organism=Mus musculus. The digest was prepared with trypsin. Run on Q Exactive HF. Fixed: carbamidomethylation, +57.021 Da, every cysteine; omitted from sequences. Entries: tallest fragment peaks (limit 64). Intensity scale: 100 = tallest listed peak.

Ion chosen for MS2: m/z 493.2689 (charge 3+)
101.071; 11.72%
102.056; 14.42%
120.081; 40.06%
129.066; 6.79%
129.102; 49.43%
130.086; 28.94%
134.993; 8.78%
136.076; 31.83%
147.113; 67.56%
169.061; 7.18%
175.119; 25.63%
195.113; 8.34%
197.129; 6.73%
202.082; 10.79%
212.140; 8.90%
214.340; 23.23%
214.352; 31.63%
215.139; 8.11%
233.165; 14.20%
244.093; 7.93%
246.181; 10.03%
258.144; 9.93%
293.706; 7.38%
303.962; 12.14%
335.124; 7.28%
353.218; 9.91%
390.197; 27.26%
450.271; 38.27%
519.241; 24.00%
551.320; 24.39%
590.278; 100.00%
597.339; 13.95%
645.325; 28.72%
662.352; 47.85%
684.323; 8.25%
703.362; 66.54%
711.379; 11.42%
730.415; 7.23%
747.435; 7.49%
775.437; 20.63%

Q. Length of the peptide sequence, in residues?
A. Residues: 12.

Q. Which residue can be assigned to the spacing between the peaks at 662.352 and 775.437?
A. The residue mass of leucine or isoleucine (L/I) is 113.084, which matches the gap of 113.085.

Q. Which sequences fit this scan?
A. KLYEQILAENEK 99%

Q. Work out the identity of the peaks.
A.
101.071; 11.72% imm Q
102.056; 14.42% imm E
120.081; 40.06% unassigned
129.066; 6.79% unassigned
129.102; 49.43% y1-H2O
130.086; 28.94% y1-NH3
134.993; 8.78% unassigned
136.076; 31.83% imm Y
147.113; 67.56% y1
169.061; 7.18% unassigned
175.119; 25.63% unassigned
195.113; 8.34% unassigned
197.129; 6.73% unassigned
202.082; 10.79% unassigned
212.140; 8.90% unassigned
214.340; 23.23% unassigned
214.352; 31.63% unassigned
215.139; 8.11% unassigned
233.165; 14.20% unassigned
244.093; 7.93% internal EN
246.181; 10.03% unassigned
258.144; 9.93% y2-H2O
293.706; 7.38% unassigned
303.962; 12.14% unassigned
335.124; 7.28% unassigned
353.218; 9.91% unassigned
390.197; 27.26% y3
450.271; 38.27% unassigned
519.241; 24.00% y4
551.320; 24.39% unassigned
590.278; 100.00% y5
597.339; 13.95% unassigned
645.325; 28.72% b5-NH3
662.352; 47.85% b5
684.323; 8.25% unassigned
703.362; 66.54% y6
711.379; 11.42% unassigned
730.415; 7.23% unassigned
747.435; 7.49% a6
775.437; 20.63% b6

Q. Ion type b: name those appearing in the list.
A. b5 and b6.

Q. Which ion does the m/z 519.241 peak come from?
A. What appears at m/z 519.241 is y4, namely the last 4 residues (ENEK), charge 1+.